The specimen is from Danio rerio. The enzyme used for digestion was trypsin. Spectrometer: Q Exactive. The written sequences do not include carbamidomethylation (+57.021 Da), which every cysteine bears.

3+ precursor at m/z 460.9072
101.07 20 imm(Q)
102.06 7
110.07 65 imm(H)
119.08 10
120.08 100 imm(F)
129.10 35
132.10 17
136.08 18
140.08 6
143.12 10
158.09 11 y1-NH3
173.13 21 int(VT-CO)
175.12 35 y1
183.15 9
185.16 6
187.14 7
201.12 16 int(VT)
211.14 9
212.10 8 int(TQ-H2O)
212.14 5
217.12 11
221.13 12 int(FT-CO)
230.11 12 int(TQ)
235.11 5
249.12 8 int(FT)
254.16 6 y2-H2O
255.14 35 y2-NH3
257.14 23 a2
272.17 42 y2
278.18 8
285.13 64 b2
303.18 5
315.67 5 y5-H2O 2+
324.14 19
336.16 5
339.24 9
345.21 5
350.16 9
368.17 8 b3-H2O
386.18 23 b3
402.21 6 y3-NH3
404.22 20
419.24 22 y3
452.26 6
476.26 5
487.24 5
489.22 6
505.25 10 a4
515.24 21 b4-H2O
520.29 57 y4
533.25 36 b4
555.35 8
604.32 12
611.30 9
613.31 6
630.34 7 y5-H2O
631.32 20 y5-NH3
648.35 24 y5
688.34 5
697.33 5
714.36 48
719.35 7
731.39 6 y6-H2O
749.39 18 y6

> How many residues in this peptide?
A total of 11 residues.

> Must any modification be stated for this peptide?
No, none to report.

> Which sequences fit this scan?
1) HFTFVTQTFPR (confidence 99%)

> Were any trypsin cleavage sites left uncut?
Zero.